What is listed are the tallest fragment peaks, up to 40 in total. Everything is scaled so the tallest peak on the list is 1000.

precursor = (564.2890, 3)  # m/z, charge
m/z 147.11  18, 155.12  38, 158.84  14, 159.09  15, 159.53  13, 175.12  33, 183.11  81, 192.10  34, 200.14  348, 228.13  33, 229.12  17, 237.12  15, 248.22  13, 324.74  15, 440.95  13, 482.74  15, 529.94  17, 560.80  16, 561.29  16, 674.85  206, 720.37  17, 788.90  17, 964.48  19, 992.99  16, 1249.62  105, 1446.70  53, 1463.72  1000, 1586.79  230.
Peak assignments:
175.12 → y1 +R
964.48 → y8
482.74 → y8(2+)
560.80 → y9(2+) +R
1249.62 → y10 +E
674.85 → y11(2+) +V
1463.72 → y12 +D
788.90 → y13(2+) +L
228.13 → b2 +NL
1446.70 → y12-17
200.14 → a2
229.12 → int. LD
Peptide matches: {"NLDVERPSYTNLNR": "very high"}
Elemental formula: C71H115N23O25; Mass error: +1.0 ppm; Intensity explained: 77%; Bond coverage: 7 of 13; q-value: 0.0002; Protein: Tubulin alpha-2 chain (tba-2, P34690); Position in protein: 214-227; Species: Caenorhabditis elegans

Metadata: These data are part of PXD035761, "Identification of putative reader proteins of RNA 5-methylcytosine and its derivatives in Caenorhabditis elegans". The biological source of the sample is Caenorhabditis elegans. Whole-worm lysate pulldown with biotinylated modified RNA baits; TCEP reduction, iodoacetamide alkylation, Lys-C/trypsin digestion, C18 desalting; nano RP-LC (50 cm EASY-Spray C18, 4 h gradient) on Q Exactive, DDA top-15 HCD; MaxQuant, iBAQ. The sample: material: whole worm lysate, RNA bait pulldown; time: gravid adult; medium: NGM plates with E. coli HB101. The protease here was trypsin. The experiment used Q Exactive as its mass spectrometer. Peaks come from MaxQuant's processed lists, in which most multiply charged fragments are given as 1+.